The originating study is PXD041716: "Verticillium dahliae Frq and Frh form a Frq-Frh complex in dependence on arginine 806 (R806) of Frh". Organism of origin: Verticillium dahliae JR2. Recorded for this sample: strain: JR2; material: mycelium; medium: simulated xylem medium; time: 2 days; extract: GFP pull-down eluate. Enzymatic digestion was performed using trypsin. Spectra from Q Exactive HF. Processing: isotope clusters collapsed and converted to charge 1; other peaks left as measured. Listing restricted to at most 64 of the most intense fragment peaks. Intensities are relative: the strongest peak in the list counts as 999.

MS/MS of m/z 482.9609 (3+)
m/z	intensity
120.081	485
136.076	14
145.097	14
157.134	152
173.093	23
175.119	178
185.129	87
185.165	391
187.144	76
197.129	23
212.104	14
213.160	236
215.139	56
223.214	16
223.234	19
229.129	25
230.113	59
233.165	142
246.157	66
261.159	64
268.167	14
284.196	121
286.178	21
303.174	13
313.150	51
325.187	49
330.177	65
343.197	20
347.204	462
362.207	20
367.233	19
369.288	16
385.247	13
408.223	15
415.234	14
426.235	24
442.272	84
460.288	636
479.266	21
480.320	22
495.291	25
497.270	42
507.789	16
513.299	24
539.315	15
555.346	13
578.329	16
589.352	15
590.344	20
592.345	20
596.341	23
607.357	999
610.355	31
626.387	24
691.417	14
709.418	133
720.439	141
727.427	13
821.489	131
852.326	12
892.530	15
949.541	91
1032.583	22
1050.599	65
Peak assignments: 175.119 [y1+], 246.157 [y2+], 347.204 [y3+], 460.288 [y4+], 607.357 [y5+], 720.439 [y6+], 821.489 [y7+], 892.530 [y8+], 949.541 [y9+], 1050.599 [y10+], 213.160 [b2+], 284.196 [b3+], 555.346 [b6+], 626.387 [b7+], 229.129 [y2-NH3+], 330.177 [y3-NH3+], 589.352 [y5-H2O+], 1032.583 [y10-H2O+], 480.320 [b5-H2O+], 709.418 [b8-H2O+], 185.165 [a2+], 145.097 [int. AT-CO], 157.134 [int. LA-CO], 173.093 [int. AT], 185.129 [int. LA], 187.144 [int. LT-CO], 197.129 [int. LT-H2O], 212.104 [int. TGA-H2O], 215.139 [int. LT], 230.113 [int. TGA], 233.165 [int. LF-CO], 261.159 [int. LF], 268.167 [int. ALT-H2O], 286.178 [int. ALT], 343.197 [int. ALTG], 362.207 [int. TLF], 120.081 [imm F]
Possible peptides:
* VLALTGATLFLTAR (0.99)
PTMs: none | Calculated monoisotopic mass: 1445.8606 Da | Precursor mass error: +0.2 ppm | Backbone bonds with an ion: 12 of 13